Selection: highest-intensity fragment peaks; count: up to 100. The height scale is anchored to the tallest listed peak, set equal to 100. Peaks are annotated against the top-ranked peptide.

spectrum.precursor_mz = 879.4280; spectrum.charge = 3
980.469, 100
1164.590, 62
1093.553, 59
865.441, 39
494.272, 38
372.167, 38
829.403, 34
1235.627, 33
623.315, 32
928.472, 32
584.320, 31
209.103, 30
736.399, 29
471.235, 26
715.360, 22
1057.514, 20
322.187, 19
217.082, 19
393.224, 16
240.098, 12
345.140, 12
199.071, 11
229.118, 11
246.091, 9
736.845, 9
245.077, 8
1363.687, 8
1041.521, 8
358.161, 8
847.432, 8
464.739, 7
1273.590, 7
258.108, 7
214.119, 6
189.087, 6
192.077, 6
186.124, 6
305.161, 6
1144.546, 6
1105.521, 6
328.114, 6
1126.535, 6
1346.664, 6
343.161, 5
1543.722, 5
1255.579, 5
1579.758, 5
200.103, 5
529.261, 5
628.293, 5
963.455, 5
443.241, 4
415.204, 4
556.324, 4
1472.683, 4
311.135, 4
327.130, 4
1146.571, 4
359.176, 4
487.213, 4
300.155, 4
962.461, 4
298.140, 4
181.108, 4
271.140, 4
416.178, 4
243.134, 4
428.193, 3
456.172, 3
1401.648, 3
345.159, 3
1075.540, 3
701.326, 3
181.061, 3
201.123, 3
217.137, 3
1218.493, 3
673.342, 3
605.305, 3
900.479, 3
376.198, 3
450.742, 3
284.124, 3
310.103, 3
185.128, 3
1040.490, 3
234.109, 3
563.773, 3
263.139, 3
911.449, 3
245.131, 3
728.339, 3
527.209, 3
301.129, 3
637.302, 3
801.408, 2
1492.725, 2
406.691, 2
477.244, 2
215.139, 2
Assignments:
322.187,y(2) +FR
393.224,y(3) +A
494.272,y(4) +T
623.315,y(5) +E
736.399,y(6) +L
865.441,y(7) +E
980.469,y(8) +D
1093.553,y(9) +I
1164.590,y(10) +A
1235.627,y(11) +A
1363.687,y(12) +Q
1492.725,y(13) +E
1579.758,y(14) +S
209.103,b(2) +AH
372.167,b(3) +Y
471.235,b(4) +V
584.320,b(5) +L
715.360,b(6) +M
829.403,b(7) +N
415.204,b(7)++
928.472,b(8) +V
464.739,b(8)++
1057.514,b(9) +E
529.261,b(9)++
1144.546,b(10) +S
1273.590,b(11) +E
637.302,b(11)++
1401.648,b(12) +Q
701.326,b(12)++
1472.683,b(13) +A
736.845,b(13)++
1543.722,b(14) +A
305.161,y(2)-NH3
376.198,y(3)-NH3
477.244,y(4)-NH3
605.305,y(5)-H2O
847.432,y(7)-H2O
962.461,y(8)-H2O
1075.540,y(9)-H2O
1146.571,y(10)-H2O
1346.664,y(12)-NH3
673.342,y(12)-H2O++
406.691,b(7)-NH3++
911.449,b(8)-NH3
1040.490,b(9)-NH3
1126.535,b(10)-H2O
563.773,b(10)-H2O++
1255.579,b(11)-H2O
628.293,b(11)-H2O++
728.339,b(13)-NH3++
181.108,a(2)
443.241,a(4)
556.324,a(5)
801.408,a(7)
900.479,a(8)
185.128,int AI
186.124,int NV-CO
189.087,int ES-CO
199.071,int ES-H2O
200.103,int QA
201.123,int VE-CO
214.119,int NV
215.139,int EL-CO
217.082,int ES
217.137,int LM-CO
229.118,int VE
240.098,int EQ-H2O
243.134,int EL
245.077,int DE
245.131,int LM
246.091,int MN
258.108,int EQ
263.139,int YV
271.140,int QAA
300.155,int AID
301.129,int HY
327.130,int SEQ-H2O
343.161,int NVE
345.140,int SEQ
345.159,int MNV
358.161,int IDE
359.176,int LMN
416.178,int SEQA
Plausible peptides: {"AHYVLMNVESEQAAIDELETAFR": "99%"}
Formula: C115H178N30O39S; Calculated mass: 2635.2588 Da; Precursor error: +1.3 ppm; Matched intensity: 93%; Backbone bonds with an ion: 20 of 22; Protein match: Small ribosomal subunit protein bS6 (rpsF, B6EMP6); Protein positions: 57-79; Measured neutral mass: 2635.262 Da; Order not fixed by the main ion series: A1-H2, F22-R23

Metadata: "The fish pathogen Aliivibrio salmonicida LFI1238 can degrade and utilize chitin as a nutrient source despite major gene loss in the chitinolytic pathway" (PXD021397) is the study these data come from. Biological source: Aliivibrio salmonicida LFI1238. Cultures in minimal medium with 1% beta-chitin harvested at mid-exponential phase; supernatant, pellet and chitin-bound fractions; BugBuster lysis, TCA precipitation, short SDS-gel cleanup, in-gel trypsin digestion, C18 ZipTip; label-free LC-MS/MS on Q Exactive. Sample conditions: strain: LFI1238; medium: minimal medium with 1% beta-chitin as sole carbon source; time: mid-exponential phase. Protein cleavage by trypsin. Instrument: Q Exactive; fragmentation: HCD.